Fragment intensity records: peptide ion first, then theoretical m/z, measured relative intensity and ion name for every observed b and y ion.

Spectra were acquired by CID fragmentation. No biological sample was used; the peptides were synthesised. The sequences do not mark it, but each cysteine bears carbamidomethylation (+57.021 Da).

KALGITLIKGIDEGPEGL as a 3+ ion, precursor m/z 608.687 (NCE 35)
189.123 | 60 = y2
405.776 | 20 = b8++
415.219 | 60 = y4
469.823 | 140 = b9++
472.240 | 130 = y5
483.329 | 30 = b5
498.334 | 20 = b10++
507.759 | 10 = y10++
554.876 | 360 = b11++
564.301 | 20 = y11++
584.377 | 30 = b6
601.283 | 20 = y6
612.390 | 20 = b12++
671.367 | 10 = y13++
676.911 | 200 = b13++
697.461 | 30 = b7
705.422 | 250 = b14++
716.310 | 210 = y7
753.948 | 40 = b15++
810.545 | 140 = b8
812.961 | 10 = y16++
818.469 | 620 = b16++
846.980 | 1000 = b17++
848.480 | 190 = y17++
886.415 | 130 = y9
1014.510 | 20 = y10

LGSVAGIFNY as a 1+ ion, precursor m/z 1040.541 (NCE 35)
296.124 | 20 = y2
428.250 | 40 = b5
443.193 | 100 = y3
485.272 | 60 = b6
556.277 | 60 = y4
598.356 | 350 = b7
613.298 | 170 = y5
684.335 | 440 = y6
745.424 | 200 = b8
783.404 | 100 = y7
859.467 | 1000 = b9
870.436 | 90 = y8
927.457 | 210 = y9

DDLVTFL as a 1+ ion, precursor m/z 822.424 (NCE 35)
344.145 | 118 = b3
380.218 | 54 = y3
443.214 | 215 = b4
479.286 | 54 = y4
544.261 | 365 = b5
592.370 | 108 = y5
691.330 | 1000 = b6
707.397 | 118 = y6

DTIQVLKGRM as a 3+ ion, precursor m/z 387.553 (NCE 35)
217.082 | 100 = b2
246.142 | 20 = y4++
302.684 | 30 = y5++
352.218 | 160 = y6++
363.181 | 30 = y3
416.247 | 450 = y7++
472.789 | 1000 = y8++
523.313 | 30 = y9++